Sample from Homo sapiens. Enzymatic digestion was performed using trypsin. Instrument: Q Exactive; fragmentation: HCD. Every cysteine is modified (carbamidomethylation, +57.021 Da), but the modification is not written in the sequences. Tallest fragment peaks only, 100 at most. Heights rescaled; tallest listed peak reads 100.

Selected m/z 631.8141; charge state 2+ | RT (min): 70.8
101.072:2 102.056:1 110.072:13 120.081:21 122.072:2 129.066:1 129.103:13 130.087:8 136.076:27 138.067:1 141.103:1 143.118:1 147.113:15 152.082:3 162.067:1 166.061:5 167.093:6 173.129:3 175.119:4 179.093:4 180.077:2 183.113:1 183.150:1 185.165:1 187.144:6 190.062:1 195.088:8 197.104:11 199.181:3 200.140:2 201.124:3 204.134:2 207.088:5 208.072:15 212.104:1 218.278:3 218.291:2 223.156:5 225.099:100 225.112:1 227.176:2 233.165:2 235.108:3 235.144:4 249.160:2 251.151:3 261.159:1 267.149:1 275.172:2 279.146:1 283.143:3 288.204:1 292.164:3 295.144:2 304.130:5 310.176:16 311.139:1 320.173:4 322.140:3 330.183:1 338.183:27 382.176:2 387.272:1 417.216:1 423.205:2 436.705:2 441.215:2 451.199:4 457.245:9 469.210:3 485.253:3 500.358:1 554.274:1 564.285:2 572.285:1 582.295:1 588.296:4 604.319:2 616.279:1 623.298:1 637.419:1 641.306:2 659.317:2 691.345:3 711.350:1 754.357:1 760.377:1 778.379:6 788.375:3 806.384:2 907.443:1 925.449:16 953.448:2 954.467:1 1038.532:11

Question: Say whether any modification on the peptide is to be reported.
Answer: None to report.

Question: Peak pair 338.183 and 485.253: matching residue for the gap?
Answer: Observed difference: 147.070. Matching residue: phenylalanine (F). Residue mass: 147.068.

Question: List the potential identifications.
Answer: SHIFSSFFYK
Match confidence: high, 99%

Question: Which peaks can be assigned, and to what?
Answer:
110.072 imm H
120.081 imm F
129.103 y1-H2O
130.087 y1-NH3
136.076 imm Y
147.113 y1
197.104 a2
207.088 b2-H2O
223.156 HI-CO internal
225.099 b2
233.165 IF-CO internal
235.108 FS internal
251.151 HI internal
261.159 IF internal
267.149 FF-CO internal
283.143 FY-CO internal
292.164 y2-H2O
295.144 FF internal
304.130 FSS-H2O internal
310.176 y2
311.139 FY internal
320.173 b3-H2O
322.140 FSS internal
338.183 b3
382.176 SFF internal
457.245 y3
469.210 FSSF internal
485.253 b4
554.274 b5-H2O
572.285 b5
588.296 y9++
604.319 y4
623.298 p-NH3++
641.306 b6-H2O
659.317 b6
691.345 y5
778.379 y6
788.375 b7-H2O
806.384 b7
907.443 y7-H2O
925.449 y7
953.448 b8
1038.532 y8